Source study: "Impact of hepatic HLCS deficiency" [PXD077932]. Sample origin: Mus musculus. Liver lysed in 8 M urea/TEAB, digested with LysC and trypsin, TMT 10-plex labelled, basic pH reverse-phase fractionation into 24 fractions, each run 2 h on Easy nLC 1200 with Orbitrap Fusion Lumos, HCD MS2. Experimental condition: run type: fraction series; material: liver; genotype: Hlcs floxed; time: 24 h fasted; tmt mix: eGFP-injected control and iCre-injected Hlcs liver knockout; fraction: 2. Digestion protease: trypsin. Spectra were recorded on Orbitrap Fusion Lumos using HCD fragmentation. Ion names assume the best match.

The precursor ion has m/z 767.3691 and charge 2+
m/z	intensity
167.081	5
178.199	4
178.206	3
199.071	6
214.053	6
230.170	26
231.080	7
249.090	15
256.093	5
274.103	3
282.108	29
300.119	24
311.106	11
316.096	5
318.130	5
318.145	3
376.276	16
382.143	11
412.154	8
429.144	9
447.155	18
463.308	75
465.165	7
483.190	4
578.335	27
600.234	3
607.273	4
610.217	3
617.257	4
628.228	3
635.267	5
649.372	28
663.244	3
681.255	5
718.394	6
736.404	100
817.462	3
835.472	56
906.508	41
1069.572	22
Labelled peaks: y1 +K[+229.1629] (376.28) | y2 +S (463.31) | y3 +D (578.34) | y4 +A (649.37) | y5 +S (736.40) | y6 +V (835.47) | y7 +A (906.51) | y8 +Y (1069.57) | b3 +DTT (318.13) | b4 +M[+15.9949] (465.17) | b5 +Y (628.23) | y5-18 (718.39) | y6-18 (817.46) | b2-18 (199.07) | b3-18 (300.12) | b4-18 (447.16) | b5-18 (610.22) | b6-64 (635.27) | b6-18 (681.26) | a5 (600.23) | int. TM[+15.9949]-18 (231.08) | int. TM[+15.9949] (249.09) | int. SAD-18 (256.09) | int. SAD (274.10) | int. M[+15.9949]Y (311.11) | int. M[+15.9949]YA (382.14) | int. TM[+15.9949]Y (412.15) | int. TM[+15.9949]YA (483.19) | tag ion (230.17)
Best match: DTTM[+15.9949]YAVSADSK[+229.1629] (99%)
Formula: C61[13C]4H105N14[15N]O25S; Calculated monoisotopic mass: 1532.7231 Da; Matched intensity: 88%; Bond coverage: 9 of 11; Protein match: Mitochondrial-processing peptidase subunit alpha (Pmpca, Q9DC61); Position in protein: 146-157; Observed mass: 1532.724 Da; Order not shown by the fragments: D1-T3